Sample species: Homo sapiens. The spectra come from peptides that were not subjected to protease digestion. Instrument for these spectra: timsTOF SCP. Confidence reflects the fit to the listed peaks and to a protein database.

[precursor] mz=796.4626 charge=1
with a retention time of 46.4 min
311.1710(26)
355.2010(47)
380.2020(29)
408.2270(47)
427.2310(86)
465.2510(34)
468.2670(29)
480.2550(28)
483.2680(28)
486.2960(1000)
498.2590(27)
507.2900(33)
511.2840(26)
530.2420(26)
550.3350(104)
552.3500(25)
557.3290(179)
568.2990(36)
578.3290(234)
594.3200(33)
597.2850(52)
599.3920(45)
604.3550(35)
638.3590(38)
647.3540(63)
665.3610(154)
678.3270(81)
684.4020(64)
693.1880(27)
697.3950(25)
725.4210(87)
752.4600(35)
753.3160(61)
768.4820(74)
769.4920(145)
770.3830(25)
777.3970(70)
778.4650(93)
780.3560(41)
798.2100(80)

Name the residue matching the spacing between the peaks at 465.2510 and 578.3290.
Gap 113.0780: leucine or isoleucine (L/I), residue mass 113.0841.

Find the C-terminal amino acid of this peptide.
Leucine or isoleucine, written L/I.

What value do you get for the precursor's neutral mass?
Multiplying (m/z − 1.00728) by 1 gives a neutral mass of 795.455 Da.

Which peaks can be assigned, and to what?
486.30 [y5]; 557.33 [y6 +A]; 725.42 [y8 +PA]; 311.17 [b4]; 408.23 [b5 +P]; 465.25 [b6 +G]; 578.33 [b7 +L]; 665.36 [b8 +S]; 647.35 [b8-18]; 550.34 [a7]; 355.20 [int PGLS]; 507.29 [int PAAPGL]

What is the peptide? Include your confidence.
  APAAPGLSL	0.95